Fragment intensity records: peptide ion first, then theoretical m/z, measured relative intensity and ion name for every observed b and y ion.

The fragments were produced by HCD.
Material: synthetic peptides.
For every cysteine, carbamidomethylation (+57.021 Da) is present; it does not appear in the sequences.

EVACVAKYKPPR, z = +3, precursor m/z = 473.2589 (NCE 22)
- [185.116,3] <y(3)^2>
- [229.118,11] <b(2)>
- [330.695,1] <y(5)^2>
- [369.224,19] <y(3)>
- [394.742,3] <y(6)^2>
- [430.261,13] <y(7)^2>
- [479.795,14] <y(8)^2>
- [497.319,2] <y(4)>
- [525.276,1] <b(9)^2>
- [559.811,21] <y(9)^2>
- [595.329,100] <y(10)^2>
- [644.863,4] <y(11)^2>
- [660.383,2] <y(5)>

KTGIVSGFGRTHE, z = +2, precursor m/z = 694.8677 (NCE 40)
- [148.060,7] <y(1)>
- [230.150,13] <b(2)>
- [285.119,38] <y(2)>
- [287.171,7] <b(3)>
- [386.167,19] <y(3)>
- [400.255,9] <b(4)>
- [402.193,3] <y(7)^2>
- [445.709,3] <y(8)^2>
- [495.244,1] <y(9)^2>
- [499.324,3] <b(5)>
- [542.268,4] <y(4)>
- [599.290,12] <y(5)>
- [746.358,9] <y(6)>
- [803.379,35] <y(7)>
- [890.411,100] <y(8)>
- [989.480,75] <y(9)>
- [1102.564,9] <y(10)>
- [1159.585,41] <y(11)>
- [1260.633,26] <y(12)>

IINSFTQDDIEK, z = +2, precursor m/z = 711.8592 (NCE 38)
- [147.113,62] <y(1)>
- [227.175,90] <b(2)>
- [276.155,51] <y(2)>
- [341.218,23] <b(3)>
- [389.239,51] <y(3)>
- [504.266,64] <y(4)>
- [619.293,66] <y(5)>
- [747.352,40] <y(6)>
- [848.400,100] <y(7)>
- [995.468,30] <y(8)>
- [1082.500,35] <y(9)>
- [1196.543,48] <y(10)>

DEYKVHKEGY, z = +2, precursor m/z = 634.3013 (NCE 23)
- [239.103,1] <y(2)>
- [245.077,3] <b(2)>
- [368.145,2] <y(3)>
- [408.140,2] <b(3)>
- [430.735,1] <y(7)^2>
- [450.732,2] <b(7)^2>
- [496.240,7] <y(4)>
- [512.267,21] <y(8)^2>
- [515.254,13] <b(8)^2>
- [536.235,2] <b(4)>
- [543.764,9] <b(9)^2>
- [576.788,13] <y(9)^2>
- [633.299,100] <y(5)>
- [635.304,5] <b(5)>
- [732.367,8] <y(6)>
- [772.362,6] <b(6)>
- [860.462,4] <y(7)>
- [900.457,4] <b(7)>
- [1023.526,2] <y(8)>

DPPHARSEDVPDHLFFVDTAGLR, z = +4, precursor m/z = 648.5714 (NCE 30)
- [175.119,12] <y(1)>
- [213.087,21] <b(2)>
- [310.140,3] <b(3)>
- [345.224,10] <y(3)>
- [416.262,14] <y(4)>
- [445.709,8] <b(8)^2>
- [485.220,47] <b(13)^3>
- [503.223,7] <b(9)^2>
- [513.274,3] <y(9)^2>
- [517.309,39] <y(5)>
- [522.915,38] <b(14)^3>
- [552.757,12] <b(10)^2>
- [571.938,22] <b(15)^3>
- [601.283,43] <b(11)^2>
- [610.972,4] <y(16)^3>
- [620.960,7] <b(16)^3>
- [632.336,69] <y(6)>
- [638.346,9] <y(11)^2>
- [653.983,12] <b(17)^3>
- [658.797,26] <b(12)^2>
- [715.696,9] <y(19)^3>
- [727.326,27] <b(13)^2>
- [731.405,66] <y(7)>
- [744.386,12] <y(13)^2>
- [761.382,22] <y(20)^3>
- [783.868,7] <b(14)^2>
- [793.733,96] <y(21)^3>
- [793.920,21] <y(14)^2>
- [851.433,7] <y(15)^2>
- [878.473,100] <y(8)>
- [890.411,7] <b(8)>
- [930.937,5] <b(16)^2>
- [980.471,5] <b(17)^2>
- [1025.542,99] <y(9)>
- [1104.507,11] <b(10)>
- [1138.625,14] <y(10)>
- [1201.560,4] <b(11)>